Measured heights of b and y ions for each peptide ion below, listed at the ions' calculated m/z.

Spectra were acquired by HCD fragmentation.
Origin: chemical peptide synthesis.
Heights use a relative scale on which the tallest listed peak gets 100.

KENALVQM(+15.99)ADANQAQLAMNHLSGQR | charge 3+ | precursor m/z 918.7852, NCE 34
175.119 = 100 y1
258.145 = 36 b2
372.188 = 40 b3
443.225 = 13 b4
556.309 = 11 b5
871.431 = 12 b16++
942.457 = 15 y8
1098.020 = 14 b20++

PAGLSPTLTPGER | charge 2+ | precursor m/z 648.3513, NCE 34
169.097 = 19 b2
175.119 = 20 y1
226.119 = 47 b3
339.203 = 14 b4
426.235 = 15 b5
435.738 = 5 y8++
458.236 = 17 y4
523.287 = 1 b6
559.283 = 10 y5
672.367 = 6 y6
773.415 = 8 y7
870.468 = 100 y8
957.500 = 70 y9
1070.584 = 8 y10
1127.605 = 34 y11
1198.643 = 19 y12

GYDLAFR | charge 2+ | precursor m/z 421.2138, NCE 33
175.119 = 82 y1
221.092 = 26 b2
322.187 = 14 y2
336.119 = 14 b3
393.224 = 40 y3
506.309 = 68 y4
621.336 = 100 y5

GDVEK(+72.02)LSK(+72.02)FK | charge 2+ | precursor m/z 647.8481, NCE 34
147.113 = 21 y1
173.056 = 8 b2
272.124 = 24 b3
294.181 = 37 y2
401.167 = 9 b4
447.768 = 5 y6++
494.297 = 32 y3
581.329 = 100 y4
601.283 = 9 b5
694.413 = 97 y5
714.367 = 2 b6
894.529 = 78 y6
1023.572 = 61 y7
1122.641 = 6 y8

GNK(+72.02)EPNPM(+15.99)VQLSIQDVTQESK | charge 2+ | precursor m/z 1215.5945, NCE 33
147.113 = 10 y1
172.072 = 11 b2
234.145 = 28 y2
363.187 = 17 y3
372.188 = 100 b3
491.246 = 19 y4
501.230 = 30 b4
592.294 = 55 y5
598.283 = 6 b5
691.362 = 26 y6
712.326 = 10 b6
806.389 = 30 y7
859.935 = 32 y15++
934.448 = 39 y8
956.414 = 5 b8
965.483 = 18 y17++
1047.532 = 21 y9
1055.483 = 6 b9
1134.564 = 75 y10
1183.541 = 8 b10
1247.648 = 45 y11
1375.706 = 34 y12
1474.775 = 25 y13
1718.863 = 15 y15
1929.959 = 11 y17

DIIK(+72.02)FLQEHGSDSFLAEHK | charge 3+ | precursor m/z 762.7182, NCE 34
147.113 = 14 y1
229.118 = 100 b2
284.172 = 46 y2
342.202 = 11 b3
413.214 = 11 y3
465.768 = 2 b7++
484.251 = 18 y4
542.318 = 9 b4
597.336 = 10 y5
614.291 = 16 y11++
627.330 = 7 b10++
678.813 = 6 y12++
689.387 = 3 b5
742.842 = 8 y13++
744.404 = 4 y6
799.384 = 32 y14++
831.436 = 17 y7
872.918 = 56 y15++
946.463 = 7 y8
972.976 = 52 y16++
1029.518 = 18 y17++
1033.495 = 10 y9
1090.516 = 44 y10
1227.575 = 30 y11
1356.618 = 16 y12
1484.676 = 5 y13
1597.760 = 3 y14
1744.829 = 2 y15

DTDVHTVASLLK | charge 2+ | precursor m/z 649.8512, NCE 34
147.113 = 90 y1
217.082 = 17 b2
260.197 = 57 y2
332.109 = 87 b3
373.281 = 12 y3
420.198 = 2 b8++
431.177 = 8 b4
434.766 = 50 y8++
460.313 = 22 y4
463.714 = 3 b9++
484.300 = 19 y9++
531.350 = 27 y5
541.814 = 12 y10++
568.236 = 36 b5
592.338 = 15 y11++
630.419 = 30 y6
669.284 = 38 b6
731.466 = 92 y7
768.352 = 29 b7
839.389 = 46 b8
868.525 = 100 y8
926.421 = 46 b9
967.594 = 9 y9
1039.505 = 14 b10
1082.620 = 9 y10
1152.589 = 7 b11

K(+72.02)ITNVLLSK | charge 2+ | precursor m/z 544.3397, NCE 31
147.113 = 22 y1
234.145 = 19 y2
314.207 = 7 b2
371.229 = 17 b6++
387.740 = 5 y7++
444.282 = 35 y8++
529.298 = 2 b4
628.366 = 3 b5
741.451 = 4 b6
774.472 = 100 y7
887.556 = 76 y8